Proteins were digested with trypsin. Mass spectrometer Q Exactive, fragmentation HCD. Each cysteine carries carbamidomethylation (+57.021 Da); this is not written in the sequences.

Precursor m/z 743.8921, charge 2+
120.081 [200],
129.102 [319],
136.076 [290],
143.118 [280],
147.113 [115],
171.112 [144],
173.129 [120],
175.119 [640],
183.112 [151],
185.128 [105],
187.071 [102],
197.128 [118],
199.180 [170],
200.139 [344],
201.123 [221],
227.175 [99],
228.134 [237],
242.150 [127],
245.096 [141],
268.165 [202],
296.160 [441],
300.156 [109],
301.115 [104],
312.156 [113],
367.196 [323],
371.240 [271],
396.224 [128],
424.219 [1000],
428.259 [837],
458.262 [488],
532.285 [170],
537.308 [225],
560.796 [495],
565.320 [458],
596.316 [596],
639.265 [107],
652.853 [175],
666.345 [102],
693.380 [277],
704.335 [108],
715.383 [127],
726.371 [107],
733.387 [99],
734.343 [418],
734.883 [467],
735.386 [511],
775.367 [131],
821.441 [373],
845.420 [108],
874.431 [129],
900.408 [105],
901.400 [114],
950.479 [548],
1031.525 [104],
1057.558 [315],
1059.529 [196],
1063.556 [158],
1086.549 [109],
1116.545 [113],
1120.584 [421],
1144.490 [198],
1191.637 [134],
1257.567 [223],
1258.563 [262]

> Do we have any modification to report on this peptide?
Yes; cyclisation to pyroglutamate on the N-terminus.

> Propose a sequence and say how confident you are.
1. (pyro)-QAIAGLEQQHGPVR, 99%

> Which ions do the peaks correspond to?
b5 = 424.219 | y4 = 428.259 | y1 = 175.119 | y11 2+ = 596.316 | y8 = 950.479 | parent-NH3 2+ = 735.386 | y10 2+ = 560.796 | parent-H2O 2+ = 734.883 | y5 = 565.320 | b3 = 296.160 | y10 = 1120.584 | y7 = 821.441 | b4 = 367.196 | int. GL-CO = 143.118 | y6 = 693.380 | y3 = 371.240 | b6 = 537.308 | a3 = 268.165 | b10 = 1059.529 | y12 2+ = 652.853 | y9 2+ = 532.285 | y9 = 1063.556 | int. GL = 171.112 | a5 = 396.224 | int. IAG = 242.150 | int. PV = 197.128 | b11 = 1116.545 | int. GLE = 300.156 | int. AI = 185.128 | a10 = 1031.525 | b7 = 666.345